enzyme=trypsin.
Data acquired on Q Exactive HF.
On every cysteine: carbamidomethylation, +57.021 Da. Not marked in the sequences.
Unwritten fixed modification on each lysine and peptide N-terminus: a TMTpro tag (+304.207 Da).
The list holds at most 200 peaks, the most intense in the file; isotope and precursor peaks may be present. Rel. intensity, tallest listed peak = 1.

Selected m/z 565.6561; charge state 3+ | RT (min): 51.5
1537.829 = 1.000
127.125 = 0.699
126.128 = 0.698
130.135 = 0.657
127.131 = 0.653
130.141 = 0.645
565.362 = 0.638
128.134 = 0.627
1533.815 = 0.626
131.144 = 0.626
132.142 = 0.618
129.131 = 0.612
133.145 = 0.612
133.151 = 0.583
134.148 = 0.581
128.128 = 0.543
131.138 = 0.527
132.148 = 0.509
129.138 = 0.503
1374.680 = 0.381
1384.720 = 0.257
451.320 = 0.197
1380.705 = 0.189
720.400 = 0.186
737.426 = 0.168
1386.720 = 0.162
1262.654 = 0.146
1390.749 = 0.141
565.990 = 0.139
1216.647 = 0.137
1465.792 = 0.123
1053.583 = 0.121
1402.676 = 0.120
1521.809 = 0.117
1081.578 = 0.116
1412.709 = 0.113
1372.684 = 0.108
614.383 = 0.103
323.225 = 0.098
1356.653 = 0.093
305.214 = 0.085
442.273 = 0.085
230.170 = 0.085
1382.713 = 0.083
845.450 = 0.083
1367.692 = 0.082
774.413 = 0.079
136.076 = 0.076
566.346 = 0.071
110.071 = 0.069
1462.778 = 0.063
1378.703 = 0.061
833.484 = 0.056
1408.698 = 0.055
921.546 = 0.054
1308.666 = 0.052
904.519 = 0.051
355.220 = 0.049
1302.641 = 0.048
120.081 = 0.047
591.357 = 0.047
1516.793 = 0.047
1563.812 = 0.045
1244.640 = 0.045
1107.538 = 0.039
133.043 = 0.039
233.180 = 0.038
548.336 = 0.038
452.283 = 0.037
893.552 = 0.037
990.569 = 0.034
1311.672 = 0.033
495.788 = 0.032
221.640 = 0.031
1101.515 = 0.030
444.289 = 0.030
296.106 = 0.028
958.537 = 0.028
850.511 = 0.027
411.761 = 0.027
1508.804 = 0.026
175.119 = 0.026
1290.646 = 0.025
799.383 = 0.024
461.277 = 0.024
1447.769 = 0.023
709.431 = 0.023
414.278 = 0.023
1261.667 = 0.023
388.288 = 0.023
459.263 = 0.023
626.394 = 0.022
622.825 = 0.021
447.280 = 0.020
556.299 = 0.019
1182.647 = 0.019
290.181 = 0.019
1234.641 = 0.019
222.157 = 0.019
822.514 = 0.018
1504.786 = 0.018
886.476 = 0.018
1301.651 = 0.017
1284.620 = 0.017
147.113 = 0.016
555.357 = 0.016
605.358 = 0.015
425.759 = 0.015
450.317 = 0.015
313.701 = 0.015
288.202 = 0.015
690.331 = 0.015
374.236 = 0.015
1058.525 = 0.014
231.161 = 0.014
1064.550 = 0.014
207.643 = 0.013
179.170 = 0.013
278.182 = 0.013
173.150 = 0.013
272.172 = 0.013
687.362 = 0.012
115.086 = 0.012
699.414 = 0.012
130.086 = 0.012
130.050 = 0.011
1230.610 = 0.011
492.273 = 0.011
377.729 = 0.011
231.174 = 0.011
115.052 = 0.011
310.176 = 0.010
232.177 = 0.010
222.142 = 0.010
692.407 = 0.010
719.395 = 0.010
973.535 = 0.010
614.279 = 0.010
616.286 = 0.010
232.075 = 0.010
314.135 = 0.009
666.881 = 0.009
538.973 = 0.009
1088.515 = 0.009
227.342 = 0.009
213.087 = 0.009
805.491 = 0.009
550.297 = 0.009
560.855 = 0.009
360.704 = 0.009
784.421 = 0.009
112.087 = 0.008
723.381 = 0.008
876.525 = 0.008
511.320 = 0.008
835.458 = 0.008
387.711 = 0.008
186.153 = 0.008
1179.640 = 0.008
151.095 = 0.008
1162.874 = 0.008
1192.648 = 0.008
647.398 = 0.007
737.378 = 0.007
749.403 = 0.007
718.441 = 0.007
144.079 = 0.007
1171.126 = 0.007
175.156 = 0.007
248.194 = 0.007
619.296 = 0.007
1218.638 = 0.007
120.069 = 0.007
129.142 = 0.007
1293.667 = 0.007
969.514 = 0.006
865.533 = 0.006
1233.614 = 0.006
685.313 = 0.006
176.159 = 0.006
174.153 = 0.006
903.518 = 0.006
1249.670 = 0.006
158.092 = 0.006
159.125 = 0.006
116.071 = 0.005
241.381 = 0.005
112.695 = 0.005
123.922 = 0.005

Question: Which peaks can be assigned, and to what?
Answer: 127.125: tag reporter, 126.128: tag reporter, 130.135: tag reporter, 127.131: tag reporter, 130.141: tag reporter, 128.134: tag reporter, 131.144: tag reporter, 132.142: tag reporter, 129.131: tag reporter, 133.145: tag reporter, 133.151: tag reporter, 134.148: tag reporter, 128.128: tag reporter, 131.138: tag reporter, 132.148: tag reporter, 129.138: tag reporter, 451.320: y1, 720.400: b3-NH3, 737.426: b3, 1216.647: a7, 1053.583: a6, 1081.578: b6, 614.383: y2, 305.214: intact tag, 845.450: y4, 774.413: y3, 136.076: Y immonium, 833.484: b4-NH3, 921.546: b5, 904.519: b5-NH3, 120.081: F immonium, 591.357: b2-NH3, 1244.640: b7, 133.043: C(cam) immonium, 893.552: a5, 958.537: y5, 850.511: b4, 461.277: b5(2+), 709.431: a3, 622.825: b7(2+), 1234.641: y7, 822.514: a4, 425.759: b4(2+), 231.161: b1(2+), 1064.550: b6-NH3, 360.704: b3-NH3(2+), 112.087: R-NH3 immonium, 387.711: y3(2+), 129.142: tag reporter

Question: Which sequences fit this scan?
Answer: RFEIACYK - 0.99

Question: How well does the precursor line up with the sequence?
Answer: With a calculated m/z of 565.6563, the error comes to -0.4 ppm.